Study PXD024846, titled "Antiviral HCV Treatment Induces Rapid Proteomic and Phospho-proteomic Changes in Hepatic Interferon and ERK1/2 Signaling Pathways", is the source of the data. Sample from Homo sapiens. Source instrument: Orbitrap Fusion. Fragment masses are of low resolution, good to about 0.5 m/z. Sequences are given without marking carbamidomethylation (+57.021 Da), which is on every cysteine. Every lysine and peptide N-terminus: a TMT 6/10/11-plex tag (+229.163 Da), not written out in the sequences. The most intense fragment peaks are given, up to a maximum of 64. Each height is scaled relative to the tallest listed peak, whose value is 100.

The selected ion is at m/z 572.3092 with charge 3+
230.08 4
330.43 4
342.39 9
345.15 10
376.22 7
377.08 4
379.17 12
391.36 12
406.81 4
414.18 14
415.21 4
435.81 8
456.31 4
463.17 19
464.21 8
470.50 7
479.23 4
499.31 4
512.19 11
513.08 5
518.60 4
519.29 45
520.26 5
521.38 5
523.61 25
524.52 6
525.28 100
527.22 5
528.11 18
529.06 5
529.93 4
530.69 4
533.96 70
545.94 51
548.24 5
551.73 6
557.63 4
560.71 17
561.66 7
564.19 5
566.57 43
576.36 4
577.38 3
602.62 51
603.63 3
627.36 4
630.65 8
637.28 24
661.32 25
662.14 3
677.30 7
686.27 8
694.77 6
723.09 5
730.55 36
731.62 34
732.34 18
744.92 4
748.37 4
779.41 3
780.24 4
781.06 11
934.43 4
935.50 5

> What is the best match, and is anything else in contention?
DS[+79.9663]LREQTLSK (confident, 99%)

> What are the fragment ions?
ion	m/z
y8++	602.62
y7++	545.94
prec-H2O+++	566.57
b9-H2O++	661.32
y9-H3PO4++	637.28
y2+	463.17
b2-H3PO4+	414.18
b4++	391.36
b2+	512.19
b4+	781.06
b1+	345.15
b4-H3PO4++	342.39
y2+ isotope	464.21
y1+	376.22
b7-H3PO4++	521.38
b3-H3PO4+	527.22
y3+	576.36
b5-H3PO4++	406.81
b2-H3PO4+ isotope	415.21
y6+	934.43

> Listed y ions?
y1, y2, y3, y6, y7 and y8.